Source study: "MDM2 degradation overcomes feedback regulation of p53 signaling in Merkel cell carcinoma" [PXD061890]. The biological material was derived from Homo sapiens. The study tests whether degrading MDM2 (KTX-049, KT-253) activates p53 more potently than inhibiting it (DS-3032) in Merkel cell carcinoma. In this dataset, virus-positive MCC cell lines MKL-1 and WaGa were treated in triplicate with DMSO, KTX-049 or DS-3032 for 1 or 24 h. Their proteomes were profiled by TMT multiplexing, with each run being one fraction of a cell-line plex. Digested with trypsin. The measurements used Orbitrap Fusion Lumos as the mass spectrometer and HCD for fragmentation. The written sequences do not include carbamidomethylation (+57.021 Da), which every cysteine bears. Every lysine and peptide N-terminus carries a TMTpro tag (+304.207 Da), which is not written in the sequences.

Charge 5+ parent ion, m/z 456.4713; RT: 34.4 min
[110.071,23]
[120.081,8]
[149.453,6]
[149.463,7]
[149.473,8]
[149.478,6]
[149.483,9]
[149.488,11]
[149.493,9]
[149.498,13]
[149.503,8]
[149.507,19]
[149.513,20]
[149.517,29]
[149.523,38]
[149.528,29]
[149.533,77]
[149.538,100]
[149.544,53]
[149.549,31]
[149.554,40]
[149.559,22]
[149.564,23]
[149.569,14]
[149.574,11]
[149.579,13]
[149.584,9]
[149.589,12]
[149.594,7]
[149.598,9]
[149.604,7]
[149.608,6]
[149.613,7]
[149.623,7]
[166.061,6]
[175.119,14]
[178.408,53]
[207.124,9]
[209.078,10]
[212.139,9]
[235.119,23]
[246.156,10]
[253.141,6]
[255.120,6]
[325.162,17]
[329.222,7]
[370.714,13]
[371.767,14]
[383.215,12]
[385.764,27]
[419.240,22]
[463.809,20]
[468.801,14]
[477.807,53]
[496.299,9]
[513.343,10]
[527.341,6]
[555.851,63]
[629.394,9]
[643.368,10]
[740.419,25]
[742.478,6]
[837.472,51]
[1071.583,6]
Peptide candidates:
1. RPVLPSVGPPHPPFLHAR (99%)
Mods: only the fixed ones
Theoretical neutral mass: 2277.3183 Da
Error: +0.8 ppm
Backbone bonds with an ion: 13 of 17
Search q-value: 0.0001
Precursor neutral mass: 2277.320 Da
Residues the ladder does not order: R1-V3, P5-S6, P10-H11
Fragment annotation: 555.851 = b8^2+ | 477.807 = b6^2+ | 837.472 = y7 | 385.764 = b4^2+ | 740.419 = y6 | 110.071 = Imm-H | 419.240 = y7^2+ | 468.801 = b6-H2O^2+ | 175.119 = y1 | 370.714 = y6^2+ | 383.215 = y3 | 246.156 = y2 | 643.368 = y5 | 496.299 = y4 | 120.081 = Imm-F | 329.222 = b3^2+ | 1071.583 = y9 | 527.341 = b7^2+